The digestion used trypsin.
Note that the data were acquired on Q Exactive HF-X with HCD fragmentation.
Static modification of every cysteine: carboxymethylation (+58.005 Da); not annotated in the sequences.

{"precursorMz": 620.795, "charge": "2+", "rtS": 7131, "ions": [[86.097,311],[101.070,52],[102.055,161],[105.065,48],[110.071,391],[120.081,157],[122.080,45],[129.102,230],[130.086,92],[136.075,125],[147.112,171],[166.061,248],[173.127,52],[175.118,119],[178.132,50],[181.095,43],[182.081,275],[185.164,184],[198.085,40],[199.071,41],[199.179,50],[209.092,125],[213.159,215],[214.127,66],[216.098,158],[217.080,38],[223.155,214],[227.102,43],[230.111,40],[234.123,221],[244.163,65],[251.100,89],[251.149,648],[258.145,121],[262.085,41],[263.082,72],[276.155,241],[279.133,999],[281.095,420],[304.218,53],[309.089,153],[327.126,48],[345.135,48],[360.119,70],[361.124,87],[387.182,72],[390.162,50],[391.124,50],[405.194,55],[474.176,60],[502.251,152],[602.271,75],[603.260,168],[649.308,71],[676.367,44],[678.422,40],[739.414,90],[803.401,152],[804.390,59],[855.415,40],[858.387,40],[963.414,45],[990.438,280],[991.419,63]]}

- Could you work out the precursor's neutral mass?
  M = (m/z − 1.00728) × 2 = 1239.575 Da.

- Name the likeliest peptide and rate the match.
  LHPEDFPEEK
Certainty: 99%

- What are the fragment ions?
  {"y1": 147.112, "y2": 276.155, "y3": 405.194, "y4": 502.251, "y8": 990.438, "b2": 251.149, "y1-18": 129.102, "y1-17": 130.086, "y2-18": 258.145, "y3-18": 387.182, "a2": 223.155, "immonium L/I": 86.097, "immonium E": 102.055, "immonium H": 110.071, "immonium F": 120.081}